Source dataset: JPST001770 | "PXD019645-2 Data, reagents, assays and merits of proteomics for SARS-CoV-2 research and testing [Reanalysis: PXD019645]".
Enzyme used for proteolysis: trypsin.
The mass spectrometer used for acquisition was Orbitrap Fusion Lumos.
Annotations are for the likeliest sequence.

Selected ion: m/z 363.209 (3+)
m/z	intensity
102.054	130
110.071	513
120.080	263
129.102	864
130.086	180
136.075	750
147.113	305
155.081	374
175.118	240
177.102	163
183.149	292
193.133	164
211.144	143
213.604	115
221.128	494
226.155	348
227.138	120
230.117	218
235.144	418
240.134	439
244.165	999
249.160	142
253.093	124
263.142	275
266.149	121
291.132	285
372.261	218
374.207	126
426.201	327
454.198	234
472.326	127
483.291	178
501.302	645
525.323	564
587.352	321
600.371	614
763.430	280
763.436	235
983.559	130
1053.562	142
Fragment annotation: 147.113: y1 +K | 244.165: y2 +P | 372.261: y3 +K | 501.302: y4 +E | 600.371: y5 +V | 763.436: y6 +Y | 129.102: y1-H2O | 130.086: y1-NH3 | 226.155: y2-H2O | 227.138: y2-NH3 | 483.291: y4-H2O | 374.207: internal PLY | 102.054: E immonium | 136.075: Y immonium
Top candidate: NPLYVEKPK - confident
Mods: none; Elemental formula: C51H82N12O14; Theoretical neutral mass: 1086.6073 Da; Explained intensity: 45%; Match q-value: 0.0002; Precursor neutral mass: 1086.605 Da; Order not shown by the fragments: N1-L3